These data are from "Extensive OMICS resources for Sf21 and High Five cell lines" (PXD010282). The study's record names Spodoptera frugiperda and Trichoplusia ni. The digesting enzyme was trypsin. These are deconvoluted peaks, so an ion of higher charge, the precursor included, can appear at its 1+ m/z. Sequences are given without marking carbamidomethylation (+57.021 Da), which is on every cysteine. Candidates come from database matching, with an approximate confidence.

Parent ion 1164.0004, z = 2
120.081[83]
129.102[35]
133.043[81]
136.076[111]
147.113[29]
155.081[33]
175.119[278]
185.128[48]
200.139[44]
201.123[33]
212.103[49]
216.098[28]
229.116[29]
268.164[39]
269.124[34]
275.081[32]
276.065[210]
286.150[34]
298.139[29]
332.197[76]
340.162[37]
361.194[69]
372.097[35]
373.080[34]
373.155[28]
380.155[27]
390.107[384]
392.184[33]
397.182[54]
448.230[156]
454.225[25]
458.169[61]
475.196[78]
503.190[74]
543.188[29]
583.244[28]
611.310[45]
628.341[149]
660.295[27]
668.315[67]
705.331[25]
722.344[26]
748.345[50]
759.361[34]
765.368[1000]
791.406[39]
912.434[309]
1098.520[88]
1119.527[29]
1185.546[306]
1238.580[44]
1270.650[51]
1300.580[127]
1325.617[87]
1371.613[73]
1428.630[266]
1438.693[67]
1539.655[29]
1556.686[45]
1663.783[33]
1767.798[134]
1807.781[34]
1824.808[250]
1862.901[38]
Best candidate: CDNIGPNQGADSWFPGYSWR - very strong
Mods: only the fixed ones
Intensity explained: 78%
Cleavages seen: 16 of 19
Source protein: Protein cereblon (LOC118262612, A0A2H1V7E5)
Species: Spodoptera frugiperda
Observed mass: 2325.986 Da
Annotation:
* 765.368 = y6
* 390.107 = b3
* 912.434 = y7
* 1185.546 = y9
* 175.119 = y1
* 1428.630 = y12
* 1824.808 = y16
* 276.065 = b2
* 448.230 = y3
* 1767.798 = y15
* 1300.580 = y10
* 136.076 = Y immonium
* 1098.520 = y8
* 120.081 = F immonium
* 133.043 = a1
* 475.196 = a4
* 503.190 = b4
* 1371.613 = y11
* 361.194 = y2
* 668.315 = y5
* 397.182 = int. GPNQ
* 748.345 = y6-NH3
* 212.103 = int. PN
* 1556.686 = y13
* 268.164 = int. IGP
* 340.162 = int. PNQ
* 372.097 = b3-H2O
* 269.124 = int. GPN
* 373.080 = b3-NH3
* 1807.781 = y16-NH3
* 155.081 = int. GP
* 543.188 = b5-NH3
* 1539.655 = y13-NH3
* 583.244 = int. PNQGAD